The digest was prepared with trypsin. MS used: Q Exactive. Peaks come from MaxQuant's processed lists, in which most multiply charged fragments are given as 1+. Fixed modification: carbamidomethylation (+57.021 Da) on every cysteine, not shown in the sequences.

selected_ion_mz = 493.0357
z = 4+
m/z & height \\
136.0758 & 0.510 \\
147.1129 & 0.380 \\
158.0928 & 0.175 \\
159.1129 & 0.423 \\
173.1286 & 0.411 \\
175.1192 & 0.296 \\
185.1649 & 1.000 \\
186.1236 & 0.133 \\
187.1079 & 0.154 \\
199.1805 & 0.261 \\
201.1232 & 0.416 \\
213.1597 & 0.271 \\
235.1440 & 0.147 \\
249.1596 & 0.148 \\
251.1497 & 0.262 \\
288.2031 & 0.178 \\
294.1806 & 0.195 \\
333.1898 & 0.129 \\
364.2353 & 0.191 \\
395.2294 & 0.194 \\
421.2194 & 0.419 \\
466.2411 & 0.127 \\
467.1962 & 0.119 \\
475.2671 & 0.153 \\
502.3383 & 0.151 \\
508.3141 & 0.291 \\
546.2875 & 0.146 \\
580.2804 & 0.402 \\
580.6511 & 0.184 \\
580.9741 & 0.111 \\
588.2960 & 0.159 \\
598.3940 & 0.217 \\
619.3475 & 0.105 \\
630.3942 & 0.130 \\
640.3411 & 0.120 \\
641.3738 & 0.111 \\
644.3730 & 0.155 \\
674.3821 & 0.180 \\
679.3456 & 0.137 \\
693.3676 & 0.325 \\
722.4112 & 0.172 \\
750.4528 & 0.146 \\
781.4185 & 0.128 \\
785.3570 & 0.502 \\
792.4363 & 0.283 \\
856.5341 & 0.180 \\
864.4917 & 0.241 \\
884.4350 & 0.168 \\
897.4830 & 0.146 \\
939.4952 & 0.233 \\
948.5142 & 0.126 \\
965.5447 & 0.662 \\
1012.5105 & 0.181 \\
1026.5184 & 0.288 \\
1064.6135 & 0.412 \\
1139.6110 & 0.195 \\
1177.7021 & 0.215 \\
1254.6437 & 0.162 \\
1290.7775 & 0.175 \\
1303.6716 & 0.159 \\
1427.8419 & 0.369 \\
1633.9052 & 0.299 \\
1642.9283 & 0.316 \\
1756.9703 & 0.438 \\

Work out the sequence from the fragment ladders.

The precursor's neutral mass is 1968.114 Da, given m/z 493.0357 and charge 4+.

y ions: C-terminus first, starting mass water plus a proton (19.018):
y1 147.1129: +128.0951 = K
y2 294.1806: +147.0677 = F
y3 395.2294: +101.0488 = T
y4 508.3141: +113.0847 = L/I
y6 750.4528: +242.1387 = tentatively E + L/I, or K + N, order unknown
y7 864.4917: +114.0389 = N
y8 965.5447: +101.0530 = T
y9 1064.6135: +99.0688 = V
y10 1177.7021: +113.0886 = L/I
y11 1290.7775: +113.0754 = L/I
y12 1427.8419: +137.0644 = H
y14 1642.9283: +215.0864 = tentatively N + T, or Q + S, order unknown
y15 1756.9703: +114.0420 = N
Taking the last y ion from MH+ leaves 212.15 = tentatively L/I + V, order unknown

b-ion series, N-terminus onward, starting at 1.007 (a proton):
b2 213.1597: +212.1524 = tentatively L/I + V, order unknown
b 679.3456: +466.1859 = a stretch of undetermined residues
b 792.4363: +113.0907 = L/I

That gives {212.1524}N{215.0864}HLLVTN{242.1387}LTFK; these steps do not settle the rest. L = Leu or Ile.

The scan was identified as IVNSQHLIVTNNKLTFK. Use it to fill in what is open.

- IV: calculated 212.152, observed 212.1524
- SQ: calculated 215.091, observed 215.0864
- NK: calculated 242.138, observed 242.1387
Whole peptide: calculated 1968.116 Da, measured 1968.114.

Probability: 99%
Matched peaks:
147.1129 y1
185.1649 a2
213.1597 b2
294.1806 y2
364.2353 internal-HLI
395.2294 y3
466.2411 internal-SQHL
467.1962 internal-NSQH
508.3141 y4
619.3475 y16^3
679.3456 b6
722.4112 b13-18^2
750.4528 y6
792.4363 b7
864.4917 y7
948.5142 y8-17
965.5447 y8
1064.6135 y9
1177.7021 y10
1290.7775 y11
1427.8419 y12
1642.9283 y14
1756.9703 y15